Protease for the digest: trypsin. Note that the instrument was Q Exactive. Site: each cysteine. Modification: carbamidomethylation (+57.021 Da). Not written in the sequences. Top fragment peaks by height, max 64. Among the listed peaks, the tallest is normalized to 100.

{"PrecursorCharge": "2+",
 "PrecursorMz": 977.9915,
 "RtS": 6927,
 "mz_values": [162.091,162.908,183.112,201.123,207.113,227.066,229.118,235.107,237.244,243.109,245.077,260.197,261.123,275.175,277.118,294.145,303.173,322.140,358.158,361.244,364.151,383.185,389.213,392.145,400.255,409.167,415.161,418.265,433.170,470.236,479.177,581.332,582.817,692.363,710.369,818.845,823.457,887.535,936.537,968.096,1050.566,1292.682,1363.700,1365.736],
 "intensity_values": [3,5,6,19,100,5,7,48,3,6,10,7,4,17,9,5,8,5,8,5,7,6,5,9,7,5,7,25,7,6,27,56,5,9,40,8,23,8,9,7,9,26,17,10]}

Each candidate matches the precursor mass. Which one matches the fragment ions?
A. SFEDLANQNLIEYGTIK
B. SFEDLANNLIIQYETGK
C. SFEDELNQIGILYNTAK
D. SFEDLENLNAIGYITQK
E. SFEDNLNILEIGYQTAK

A = SFEDLANQNLIEYGTIK. How many b and y ions does each candidate match? 13 for A, 5 for B, 3 for C, 5 for D and 3 for E.

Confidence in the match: 0.99
Labelled peaks: 201.123 = internal-DL-CO, 207.113 = a2, 227.066 = internal-ED-H2O, 229.118 = internal-DL, 235.107 = b2, 243.109 = internal-NQ, 245.077 = internal-ED, 260.197 = y2, 277.118 = internal-FE, 322.140 = internal-YGT, 358.158 = internal-EDL, 361.244 = y3, 364.151 = b3, 392.145 = internal-FED, 400.255 = y4-H2O, 418.265 = y4, 470.236 = internal-NQNL, 479.177 = b4, 581.332 = y5, 692.363 = y6-H2O, 710.369 = y6, 823.457 = y7, 936.537 = y8, 1050.566 = y9, 1292.682 = y11, 1363.700 = y12